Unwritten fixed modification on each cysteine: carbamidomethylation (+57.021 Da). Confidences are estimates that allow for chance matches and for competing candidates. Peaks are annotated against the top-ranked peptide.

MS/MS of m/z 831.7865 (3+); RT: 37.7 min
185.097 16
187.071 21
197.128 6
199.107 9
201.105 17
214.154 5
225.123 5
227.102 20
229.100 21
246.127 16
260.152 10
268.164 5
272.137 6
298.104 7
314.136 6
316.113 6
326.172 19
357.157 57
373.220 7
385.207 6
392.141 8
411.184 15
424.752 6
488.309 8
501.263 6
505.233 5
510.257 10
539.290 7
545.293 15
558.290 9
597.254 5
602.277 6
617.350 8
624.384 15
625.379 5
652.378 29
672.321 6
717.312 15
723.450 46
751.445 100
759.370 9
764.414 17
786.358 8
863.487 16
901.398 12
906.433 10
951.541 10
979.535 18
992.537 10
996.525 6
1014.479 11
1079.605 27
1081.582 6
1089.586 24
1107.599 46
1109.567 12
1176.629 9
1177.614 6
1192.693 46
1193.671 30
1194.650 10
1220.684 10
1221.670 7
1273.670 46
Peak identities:
751.445,b7
357.157,int(PMQ)
1192.693,a11
723.450,a7
1273.670,y11
1107.599,b10
652.378,b6
1079.605,a10
1089.586,y9
326.172,int(PEV)
979.535,b9
764.414,y6
863.487,y7
545.293,y9(2+)
411.184,int(PSPE)
624.384,a6
717.312,int(PEVFED)
1220.684,b11
992.537,y8
510.257,int(PSPEV)
951.541,a9
1176.629,y10
488.309,y4
617.350,y5
539.290,b5
314.136,int(SPE)
424.752,b8(2+)
272.137,b2
268.164,int(IPG)
505.233,int(EVFE)
Peptide matches:
#1 DRIPGIVPMQIPSPEVFEDLIK | 99%
Modifications: none
Formula: C114H185N27O33S
Monoisotopic mass: 2492.3349 Da
Error: +1.1 ppm
Explained intensity: 66%
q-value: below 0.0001
From protein: Retinol-binding protein 3 (Rbp3, P49194)
Species: Mus musculus
Stretches of unproven order: D1-R2, I3-G5, D19-K22

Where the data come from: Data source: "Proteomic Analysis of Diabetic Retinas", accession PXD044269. The sample is from Mus musculus. Sample conditions: strain: C57BL/6J; material: retina; extract: global proteome (no glycan enrichment). Proteolysis was carried out with trypsin. Spectrometer: LTQ Orbitrap Velos.